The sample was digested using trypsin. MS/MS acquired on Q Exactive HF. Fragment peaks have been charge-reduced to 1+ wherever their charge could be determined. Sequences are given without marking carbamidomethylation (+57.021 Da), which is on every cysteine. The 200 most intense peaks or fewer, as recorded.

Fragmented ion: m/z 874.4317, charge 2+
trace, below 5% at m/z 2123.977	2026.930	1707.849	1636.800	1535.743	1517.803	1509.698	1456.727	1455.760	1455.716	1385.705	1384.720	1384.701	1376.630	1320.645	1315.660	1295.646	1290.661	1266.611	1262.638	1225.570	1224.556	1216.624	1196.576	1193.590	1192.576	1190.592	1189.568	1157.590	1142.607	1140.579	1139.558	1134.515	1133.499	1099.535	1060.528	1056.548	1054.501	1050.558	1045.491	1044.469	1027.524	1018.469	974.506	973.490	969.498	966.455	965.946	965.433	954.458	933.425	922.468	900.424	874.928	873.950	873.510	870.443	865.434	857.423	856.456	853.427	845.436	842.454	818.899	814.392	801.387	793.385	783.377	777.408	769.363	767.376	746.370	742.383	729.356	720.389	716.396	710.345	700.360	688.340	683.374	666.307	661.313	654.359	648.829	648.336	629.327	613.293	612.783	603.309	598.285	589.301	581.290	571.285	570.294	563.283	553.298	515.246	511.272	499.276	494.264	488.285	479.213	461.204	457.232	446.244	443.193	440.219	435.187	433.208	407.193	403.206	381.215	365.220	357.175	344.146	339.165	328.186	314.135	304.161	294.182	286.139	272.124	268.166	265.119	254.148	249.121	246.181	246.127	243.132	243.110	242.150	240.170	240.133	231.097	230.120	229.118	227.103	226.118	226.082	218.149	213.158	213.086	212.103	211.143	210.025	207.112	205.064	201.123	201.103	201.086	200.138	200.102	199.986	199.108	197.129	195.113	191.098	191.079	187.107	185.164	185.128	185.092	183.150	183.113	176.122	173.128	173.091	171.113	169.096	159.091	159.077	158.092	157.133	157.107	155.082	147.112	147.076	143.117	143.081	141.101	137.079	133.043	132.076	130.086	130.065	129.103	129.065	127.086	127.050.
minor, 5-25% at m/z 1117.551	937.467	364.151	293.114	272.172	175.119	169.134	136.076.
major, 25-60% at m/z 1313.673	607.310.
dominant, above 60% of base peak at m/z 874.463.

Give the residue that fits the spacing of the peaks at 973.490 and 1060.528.
The step is 87.038; serine (S) has residue mass 87.032 and matches it.

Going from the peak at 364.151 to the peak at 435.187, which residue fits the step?
A gap of 71.036 fits alanine (A), residue mass 71.037.

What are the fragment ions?
y1+ +R 175.119 | y2+ +E 304.161 | y4+ +AL 488.285 | y5+ +D 603.309 | y6+ +I 716.396 | y7+ +E 845.436 | y8+ +Q 973.490 | y9+ +S 1060.528 | y10+ +G 1117.551 | y11+ +V 1216.624 | y12+ +P 1313.673 | y13+ +A 1384.701 | y14+ +A 1455.760 | b2+ +YE 293.114 | b3+ +A 364.151 | b4+ +A 435.187 | b7+ +PVG 688.340 | y1-H2O+ 157.107 | y1-NH3+ 158.092 | y10-H2O+ 1099.535 | y12-H2O+ 1295.646 | y12-H2O++ 648.336 | y12-NH3++ 648.829 | b6-H2O+ 613.293 | a2+ 265.119 | a4+ 407.193 | prec-H2O++ 865.434 | int AP-CO 141.101 | int AA 143.081 | int AL-CO 157.133 | int AP 169.096 | int PV-CO 169.134 | int EA-CO 173.091 | int AL 185.128 | int PV 197.129 | int EA 201.086 | int ID-CO 201.123 | int ID 229.118 | int AAP 240.133 | int EI 243.132 | int APV 268.166 | int EAA 272.124 | int PVGSQE 598.285 | Imm-Y 136.076 | Imm-Y isotope 137.079 | y1+ isotope 176.122 | int ID isotope 230.120 | y13+ isotope 1385.705

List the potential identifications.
{"YEAAPVGSQEIDALER": "99%"}

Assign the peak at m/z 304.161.
The ion y2+ accounts for m/z 304.161: the last 2 residues (ER), charge 1+.

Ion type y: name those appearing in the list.
y1, y2, y4, y5, y6, y7, y8, y9, y10, y11, y12, y13 and y14.

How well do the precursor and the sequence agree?
The expected m/z is 874.4285, making the error +3.7 ppm.

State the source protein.
Protein involved in sporulation (SRIMR7_35575, A0ABY3ZBM8), residues 175 to 190.